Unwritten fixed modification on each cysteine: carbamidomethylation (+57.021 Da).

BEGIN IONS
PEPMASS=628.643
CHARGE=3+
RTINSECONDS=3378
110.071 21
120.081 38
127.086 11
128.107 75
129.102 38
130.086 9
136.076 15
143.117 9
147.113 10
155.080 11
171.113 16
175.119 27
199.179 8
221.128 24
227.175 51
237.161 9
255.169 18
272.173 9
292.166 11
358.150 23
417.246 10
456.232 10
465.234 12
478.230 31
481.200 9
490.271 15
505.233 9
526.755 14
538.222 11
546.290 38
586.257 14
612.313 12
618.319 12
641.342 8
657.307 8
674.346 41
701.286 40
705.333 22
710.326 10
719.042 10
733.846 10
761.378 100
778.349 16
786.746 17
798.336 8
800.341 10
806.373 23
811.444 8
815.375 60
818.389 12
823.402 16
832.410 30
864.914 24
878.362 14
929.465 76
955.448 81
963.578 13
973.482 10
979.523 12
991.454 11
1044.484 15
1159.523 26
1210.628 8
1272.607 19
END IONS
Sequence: [+42.0106]-IVYGHLDDPASQEIER
Certainty: confident
Formula: C82H126N22O29
Share of listed intensity explained: 65%
Cleavages seen: 14 of 15
Protein: Aconitate hydratase, mitochondrial (ACO2, Q99798)
Protein's organism: Homo sapiens
Observed mass: 1882.907 Da
Order not fixed by the main ion series: I14-E15
Assignments:
175.119 y1
417.246 y3
546.290 y4
674.346 y5
761.378 y6
832.410 y7
929.465 y8
465.234 y8++
1044.484 y9
1159.523 y10
1272.607 y11
705.333 y12++
733.846 y13++
815.375 y14++
864.914 y15++
255.169 b2
612.313 b5
955.448 b8
478.230 b8++
526.755 b9++
456.232 y8-H2O++
806.373 y14-H2O++
237.161 b2-H2O
128.107 a1
227.175 a2
358.150 int. YGH
481.200 int. HLDD
110.071 H immonium
136.076 Y immonium

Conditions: Origin (species): Homo sapiens. Enzymatic digestion was performed using trypsin. The spectra were recorded with HCD fragmentation.